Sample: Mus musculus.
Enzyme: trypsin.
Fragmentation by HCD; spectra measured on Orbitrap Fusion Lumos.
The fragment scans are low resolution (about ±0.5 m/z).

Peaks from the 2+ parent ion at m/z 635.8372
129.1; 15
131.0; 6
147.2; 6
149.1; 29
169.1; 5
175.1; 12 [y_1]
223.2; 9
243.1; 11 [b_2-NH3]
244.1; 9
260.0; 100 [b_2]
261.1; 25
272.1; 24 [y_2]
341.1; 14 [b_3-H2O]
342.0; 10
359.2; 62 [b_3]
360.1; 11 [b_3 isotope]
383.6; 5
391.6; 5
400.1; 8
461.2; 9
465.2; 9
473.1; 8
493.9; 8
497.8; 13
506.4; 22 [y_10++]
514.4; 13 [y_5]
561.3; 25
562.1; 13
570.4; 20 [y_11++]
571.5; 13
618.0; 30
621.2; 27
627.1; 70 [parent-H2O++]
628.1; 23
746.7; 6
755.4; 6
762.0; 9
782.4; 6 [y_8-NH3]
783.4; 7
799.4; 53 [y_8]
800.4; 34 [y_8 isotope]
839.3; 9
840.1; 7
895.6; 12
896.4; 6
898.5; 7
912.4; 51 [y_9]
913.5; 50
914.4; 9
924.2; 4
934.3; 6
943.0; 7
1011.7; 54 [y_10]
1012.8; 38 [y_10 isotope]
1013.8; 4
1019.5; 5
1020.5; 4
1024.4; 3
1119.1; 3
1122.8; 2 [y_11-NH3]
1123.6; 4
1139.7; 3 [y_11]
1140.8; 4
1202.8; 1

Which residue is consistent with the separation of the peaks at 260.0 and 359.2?
The interval measures 99.2 and matches valine (V), residue mass 99.1.

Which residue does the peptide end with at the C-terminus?
Arginine (R).

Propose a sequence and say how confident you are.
{"MQVLNGNGGKPR": "firm"}

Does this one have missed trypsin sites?
Missed sites: 0.

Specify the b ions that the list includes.
b2 and b3.

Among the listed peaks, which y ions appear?
y1, y2, y5, y8, y9, y10 and y11.

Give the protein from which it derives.
Connector enhancer of kinase suppressor of ras 2 (Cnksr2, Q80YA9), residues 832 to 843.